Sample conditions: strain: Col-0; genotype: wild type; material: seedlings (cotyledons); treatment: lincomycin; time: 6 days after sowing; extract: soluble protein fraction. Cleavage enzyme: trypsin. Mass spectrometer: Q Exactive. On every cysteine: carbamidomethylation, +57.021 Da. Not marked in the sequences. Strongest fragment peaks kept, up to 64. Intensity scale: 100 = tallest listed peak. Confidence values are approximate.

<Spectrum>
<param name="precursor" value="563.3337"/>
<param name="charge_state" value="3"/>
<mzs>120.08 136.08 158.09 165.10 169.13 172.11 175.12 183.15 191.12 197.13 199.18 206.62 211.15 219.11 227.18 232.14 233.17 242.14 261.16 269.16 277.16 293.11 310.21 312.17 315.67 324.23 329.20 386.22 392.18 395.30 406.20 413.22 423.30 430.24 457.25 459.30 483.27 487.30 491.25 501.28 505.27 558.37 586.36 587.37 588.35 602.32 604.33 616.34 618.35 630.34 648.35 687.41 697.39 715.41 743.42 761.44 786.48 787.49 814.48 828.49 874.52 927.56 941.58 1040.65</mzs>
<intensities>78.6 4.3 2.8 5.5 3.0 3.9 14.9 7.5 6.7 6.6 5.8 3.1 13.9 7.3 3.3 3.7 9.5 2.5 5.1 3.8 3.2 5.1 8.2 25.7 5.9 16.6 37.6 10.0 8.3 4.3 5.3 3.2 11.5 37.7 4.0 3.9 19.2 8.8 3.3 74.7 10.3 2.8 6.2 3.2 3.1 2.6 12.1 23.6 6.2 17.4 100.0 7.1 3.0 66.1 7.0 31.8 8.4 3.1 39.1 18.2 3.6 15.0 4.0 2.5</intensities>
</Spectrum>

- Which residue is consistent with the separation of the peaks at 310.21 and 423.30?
  The gap comes to 113.09. The residue that fits is leucine or isoleucine (L/I), residue mass 113.08.

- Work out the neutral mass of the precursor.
  The neutral mass is 1686.979 Da, from (m/z − 1.00728) × 3.

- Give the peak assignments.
  m/z 175.12: y1
m/z 232.14: y2
m/z 329.20: y3
m/z 165.10: y3^2
m/z 430.24: y4
m/z 501.28: y5
m/z 648.35: y6
m/z 761.44: y7
m/z 874.52: y8
m/z 487.30: y9^2
m/z 197.13: b2
m/z 310.21: b3
m/z 423.30: b4
m/z 586.36: b5
m/z 715.41: b6
m/z 814.48: b7
m/z 927.56: b8
m/z 1040.65: b9
m/z 158.09: y1-NH3
m/z 312.17: y3-NH3
m/z 413.22: y4-NH3
m/z 206.62: y4-H2O^2
m/z 483.27: y5-H2O
m/z 242.14: y5-H2O^2
m/z 630.34: y6-H2O
m/z 315.67: y6-H2O^2
m/z 743.42: y7-H2O
m/z 697.39: b6-H2O
m/z 169.13: a2
m/z 395.30: a4
m/z 687.41: a6
m/z 786.48: a7
m/z 183.15: int. PI-CO
m/z 191.12: int. FA-CO
m/z 199.18: int. II-CO
m/z 211.15: int. PI
m/z 219.11: int. FA
m/z 227.18: int. II
m/z 233.17: int. LF-CO
m/z 261.16: int. LF
m/z 277.16: int. IY
m/z 293.11: int. YE
m/z 324.23: int. PII
m/z 392.18: int. YEV
m/z 406.20: int. IYE
m/z 505.27: int. IYEV
m/z 616.34: int. PIIYE
m/z 120.08: F immonium
m/z 136.08: Y immonium

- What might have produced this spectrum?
  1. VPIIYEVLLFATPGR - 0.99

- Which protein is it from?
  Indole-3-acetaldehyde oxidase (AAO2, Q7G192), residues 995 to 1009 (not unique: other genes encoding it, 4).

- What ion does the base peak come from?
  The signal at m/z 648.35 corresponds to y6, namely the last 6 residues (FATPGR), charge 1+.

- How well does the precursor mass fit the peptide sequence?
  m/z calculated: 563.3309. Resulting error: +5.0 ppm.